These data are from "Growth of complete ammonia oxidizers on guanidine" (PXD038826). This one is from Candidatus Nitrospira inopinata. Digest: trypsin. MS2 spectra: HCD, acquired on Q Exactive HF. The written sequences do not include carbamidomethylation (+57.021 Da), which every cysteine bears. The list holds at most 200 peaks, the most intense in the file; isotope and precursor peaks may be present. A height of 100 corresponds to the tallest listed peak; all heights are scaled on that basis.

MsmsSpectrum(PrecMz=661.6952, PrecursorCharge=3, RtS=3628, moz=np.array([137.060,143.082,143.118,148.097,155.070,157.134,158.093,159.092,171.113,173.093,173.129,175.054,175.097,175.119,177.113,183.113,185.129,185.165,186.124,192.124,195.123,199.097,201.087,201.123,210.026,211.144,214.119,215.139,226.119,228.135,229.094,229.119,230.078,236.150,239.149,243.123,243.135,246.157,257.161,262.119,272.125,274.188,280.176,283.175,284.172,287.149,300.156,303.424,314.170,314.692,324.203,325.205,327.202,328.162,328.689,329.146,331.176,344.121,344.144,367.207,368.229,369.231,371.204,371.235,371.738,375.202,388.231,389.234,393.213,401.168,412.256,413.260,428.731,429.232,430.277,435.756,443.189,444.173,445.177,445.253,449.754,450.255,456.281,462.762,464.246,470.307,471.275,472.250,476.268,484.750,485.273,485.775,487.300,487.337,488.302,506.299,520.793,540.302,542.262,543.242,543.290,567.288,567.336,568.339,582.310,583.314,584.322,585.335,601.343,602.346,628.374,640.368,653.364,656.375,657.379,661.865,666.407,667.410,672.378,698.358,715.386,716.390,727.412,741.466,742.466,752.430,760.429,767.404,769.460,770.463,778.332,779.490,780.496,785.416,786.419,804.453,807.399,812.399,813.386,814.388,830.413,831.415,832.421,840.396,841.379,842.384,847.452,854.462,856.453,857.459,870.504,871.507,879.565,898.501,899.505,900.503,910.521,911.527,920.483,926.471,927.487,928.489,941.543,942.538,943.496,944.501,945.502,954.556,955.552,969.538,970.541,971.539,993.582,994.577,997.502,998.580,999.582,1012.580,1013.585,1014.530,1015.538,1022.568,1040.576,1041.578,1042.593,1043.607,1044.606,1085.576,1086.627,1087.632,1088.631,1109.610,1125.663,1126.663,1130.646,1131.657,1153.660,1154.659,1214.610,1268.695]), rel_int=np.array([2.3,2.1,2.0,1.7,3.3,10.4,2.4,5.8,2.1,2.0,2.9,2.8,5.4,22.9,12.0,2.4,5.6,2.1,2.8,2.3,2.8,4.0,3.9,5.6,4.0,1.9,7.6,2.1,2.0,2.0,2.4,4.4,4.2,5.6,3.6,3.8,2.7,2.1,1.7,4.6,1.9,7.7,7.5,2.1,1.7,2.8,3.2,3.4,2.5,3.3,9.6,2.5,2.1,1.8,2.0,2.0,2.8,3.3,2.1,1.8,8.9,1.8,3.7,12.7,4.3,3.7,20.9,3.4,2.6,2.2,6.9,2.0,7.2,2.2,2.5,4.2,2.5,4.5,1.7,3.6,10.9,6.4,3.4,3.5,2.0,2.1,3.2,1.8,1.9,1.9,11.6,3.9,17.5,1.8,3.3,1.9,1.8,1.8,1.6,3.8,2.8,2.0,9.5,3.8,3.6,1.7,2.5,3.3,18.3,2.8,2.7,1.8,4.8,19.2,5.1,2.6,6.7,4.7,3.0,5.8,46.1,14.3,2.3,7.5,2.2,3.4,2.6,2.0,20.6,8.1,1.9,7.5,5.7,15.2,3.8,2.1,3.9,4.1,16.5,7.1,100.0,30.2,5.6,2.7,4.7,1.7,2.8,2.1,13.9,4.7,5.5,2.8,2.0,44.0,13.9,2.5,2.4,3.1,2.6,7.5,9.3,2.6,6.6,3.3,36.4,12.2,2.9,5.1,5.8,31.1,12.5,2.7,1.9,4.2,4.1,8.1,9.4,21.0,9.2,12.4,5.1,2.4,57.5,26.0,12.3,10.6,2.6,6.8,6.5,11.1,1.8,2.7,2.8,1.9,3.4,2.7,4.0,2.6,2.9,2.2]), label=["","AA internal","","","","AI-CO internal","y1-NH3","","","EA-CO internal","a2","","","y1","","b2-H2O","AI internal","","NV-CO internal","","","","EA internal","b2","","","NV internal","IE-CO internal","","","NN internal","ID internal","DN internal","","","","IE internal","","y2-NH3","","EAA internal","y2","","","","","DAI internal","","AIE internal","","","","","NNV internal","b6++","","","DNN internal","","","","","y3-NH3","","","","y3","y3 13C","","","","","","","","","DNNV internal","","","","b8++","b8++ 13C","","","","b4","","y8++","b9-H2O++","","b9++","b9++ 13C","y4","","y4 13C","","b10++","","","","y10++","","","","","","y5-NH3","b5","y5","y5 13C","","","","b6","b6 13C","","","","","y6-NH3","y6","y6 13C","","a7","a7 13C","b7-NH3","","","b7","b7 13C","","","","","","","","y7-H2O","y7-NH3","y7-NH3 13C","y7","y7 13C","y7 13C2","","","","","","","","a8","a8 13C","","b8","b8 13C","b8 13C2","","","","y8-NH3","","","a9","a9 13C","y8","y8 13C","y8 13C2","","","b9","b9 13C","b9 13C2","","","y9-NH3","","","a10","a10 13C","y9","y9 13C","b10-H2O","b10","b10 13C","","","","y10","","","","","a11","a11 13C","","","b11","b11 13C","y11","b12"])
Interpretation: LSLRDAIEAAIDNNVNVR
How sure: 99%
PTMs: none; Chemical formula: C83H143N27O29; Calculated mass: 1982.0545 Da; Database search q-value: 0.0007